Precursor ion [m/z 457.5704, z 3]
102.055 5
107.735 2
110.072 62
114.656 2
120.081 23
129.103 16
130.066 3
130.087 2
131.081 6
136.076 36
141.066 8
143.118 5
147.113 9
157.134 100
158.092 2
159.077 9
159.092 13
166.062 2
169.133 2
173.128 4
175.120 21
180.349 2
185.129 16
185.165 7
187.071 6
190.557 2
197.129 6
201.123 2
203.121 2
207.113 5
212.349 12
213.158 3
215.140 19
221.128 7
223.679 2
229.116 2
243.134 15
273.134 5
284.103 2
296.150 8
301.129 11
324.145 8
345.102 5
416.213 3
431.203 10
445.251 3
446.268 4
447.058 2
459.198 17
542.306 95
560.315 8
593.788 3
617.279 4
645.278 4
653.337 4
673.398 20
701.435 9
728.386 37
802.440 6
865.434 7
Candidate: ALSAYHWPGNVR [0.99]
PTMs: none | Molecular formula: C63H91N19O16 | Calculated mass: 1369.6891 Da | Share of listed intensity explained: 65% | Bond coverage: 5 of 11 | Neutral mass: 1369.689 Da | Residues whose order the peaks leave open: A1-L2, S3-H6, G9-V11
Ion assignments: 157.134 = a2 | 542.306 = y5 | 110.072 = immonium H | 728.386 = y6 | 136.076 = immonium Y | 175.120 = y1 | 459.198 = int. SAYH | 185.129 = b2 | 159.092 = immonium W | 301.129 = int. YH | 159.077 = int. SA | 296.150 = int. HW-CO | 141.066 = int. SA-H2O | 324.145 = int. HW | 131.081 = int. SA-CO | 273.134 = int. YH-CO | 173.128 = int. LS-CO | 593.788 = y10(2+) | 445.251 = y4 | 201.123 = int. LS | 158.092 = y1-NH3

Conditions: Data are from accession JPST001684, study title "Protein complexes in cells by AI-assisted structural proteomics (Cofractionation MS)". Sample species: Bacillus subtilis subsp. subtilis str. 168. The proteins were cleaved with trypsin. Instrument of acquisition: Q Exactive.